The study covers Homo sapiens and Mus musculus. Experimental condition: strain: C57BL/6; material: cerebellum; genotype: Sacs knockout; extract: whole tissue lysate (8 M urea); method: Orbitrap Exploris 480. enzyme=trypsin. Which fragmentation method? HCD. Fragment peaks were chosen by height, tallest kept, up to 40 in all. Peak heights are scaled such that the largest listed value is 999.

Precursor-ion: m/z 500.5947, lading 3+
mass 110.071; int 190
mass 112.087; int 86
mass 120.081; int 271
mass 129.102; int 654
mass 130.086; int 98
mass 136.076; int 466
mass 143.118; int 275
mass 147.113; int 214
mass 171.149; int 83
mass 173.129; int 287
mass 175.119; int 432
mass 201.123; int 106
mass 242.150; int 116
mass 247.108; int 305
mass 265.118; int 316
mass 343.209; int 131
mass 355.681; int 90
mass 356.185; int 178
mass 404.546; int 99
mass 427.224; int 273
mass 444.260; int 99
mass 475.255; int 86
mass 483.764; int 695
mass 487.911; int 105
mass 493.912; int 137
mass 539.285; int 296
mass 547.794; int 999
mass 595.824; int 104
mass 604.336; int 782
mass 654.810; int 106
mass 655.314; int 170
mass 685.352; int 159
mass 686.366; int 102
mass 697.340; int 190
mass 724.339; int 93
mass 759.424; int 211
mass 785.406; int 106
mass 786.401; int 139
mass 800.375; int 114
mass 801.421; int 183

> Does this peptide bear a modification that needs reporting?
No, there is none to report.

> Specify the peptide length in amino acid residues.
12 residues.

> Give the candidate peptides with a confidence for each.
EYLQIRPSHNSR
How sure: confident, 99%

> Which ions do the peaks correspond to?
175.119 -> y1, 697.340 -> y6, 427.224 -> y7^2, 483.764 -> y8^2, 547.794 -> y9^2, 604.336 -> y10^2, 475.255 -> y8-NH3^2, 539.285 -> y9-NH3^2, 595.824 -> y10-NH3^2, 265.118 -> a2, 242.150 -> internal LQ, 110.071 -> Imm-H, 112.087 -> Imm-R-NH3, 136.076 -> Imm-Y

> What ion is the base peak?
The peak at m/z 547.794 belongs to y9^2, i.e. the last 9 residues (QIRPSHNSR), charge 2+.